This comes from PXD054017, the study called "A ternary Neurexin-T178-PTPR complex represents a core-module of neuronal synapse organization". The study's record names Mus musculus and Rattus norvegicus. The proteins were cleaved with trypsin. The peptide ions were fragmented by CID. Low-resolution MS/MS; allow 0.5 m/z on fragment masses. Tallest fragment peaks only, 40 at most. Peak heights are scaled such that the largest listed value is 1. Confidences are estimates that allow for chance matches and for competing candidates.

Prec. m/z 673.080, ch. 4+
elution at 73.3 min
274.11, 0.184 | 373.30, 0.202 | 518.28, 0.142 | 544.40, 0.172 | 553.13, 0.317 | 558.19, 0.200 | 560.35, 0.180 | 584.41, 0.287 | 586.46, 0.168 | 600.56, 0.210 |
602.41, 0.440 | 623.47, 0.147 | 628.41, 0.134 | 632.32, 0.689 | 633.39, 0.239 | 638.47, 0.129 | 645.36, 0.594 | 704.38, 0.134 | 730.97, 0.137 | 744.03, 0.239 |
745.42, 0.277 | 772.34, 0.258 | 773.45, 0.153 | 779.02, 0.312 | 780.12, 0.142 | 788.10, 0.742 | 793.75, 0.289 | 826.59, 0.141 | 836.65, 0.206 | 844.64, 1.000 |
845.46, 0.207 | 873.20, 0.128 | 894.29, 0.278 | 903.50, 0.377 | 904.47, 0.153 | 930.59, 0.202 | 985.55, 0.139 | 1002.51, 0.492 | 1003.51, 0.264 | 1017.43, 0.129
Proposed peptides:
1) TIEEIADMVLDQQVSSGQLNEDVR (confidence 50%)
2) TLEEIADMVLDQQVSSGQLNEDVR (confidence 50%)
Leucine and isoleucine cannot be told apart here.
Interpreted peaks for the leading candidate:
- y2, 274.11
- y6++, 373.30
- y4, 518.28
- y10++, 553.13
- b5, 586.46
- y11++, 602.41
- y5, 632.32
- y5 M+1, 633.39
- b13++, 744.03
- y6, 745.42
- b7, 772.34
- b7 M+1, 773.45
- y14-H2O++, 779.02
- y14++, 788.10
- b14++, 793.75
- y15++, 844.64
- y16++, 894.29
- b8, 903.50
- b8 M+1, 904.47
- y8, 930.59
- b9, 1002.51
- b9 M+1, 1003.51
- y9, 1017.43